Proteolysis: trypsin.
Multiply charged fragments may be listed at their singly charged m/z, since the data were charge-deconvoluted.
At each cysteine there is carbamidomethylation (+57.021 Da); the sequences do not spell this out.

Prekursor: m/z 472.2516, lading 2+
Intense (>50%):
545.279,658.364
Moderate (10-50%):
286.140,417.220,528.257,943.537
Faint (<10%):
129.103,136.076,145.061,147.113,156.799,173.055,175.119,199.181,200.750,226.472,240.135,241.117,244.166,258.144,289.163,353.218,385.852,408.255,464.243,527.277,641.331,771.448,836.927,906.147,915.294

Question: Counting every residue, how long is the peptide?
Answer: It contains 8 residues.

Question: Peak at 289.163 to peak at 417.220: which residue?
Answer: The difference is 128.057, which corresponds to glutamine (Q), residue mass 128.059.

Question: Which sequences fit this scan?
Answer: GDLLQQNR (0.99)

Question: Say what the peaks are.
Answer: 145.061 (a2); 173.055 (b2); 175.119 (y1); 258.144 (a3); 286.140 (b3); 289.163 (y2); 417.220 (y3); 527.277 (b5); 528.257 (y4-NH3); 545.279 (y4); 641.331 (y5-NH3); 658.364 (y5); 771.448 (y6)

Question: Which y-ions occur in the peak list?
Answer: y1, y2, y3, y4, y5 and y6.

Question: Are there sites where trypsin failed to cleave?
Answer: None present.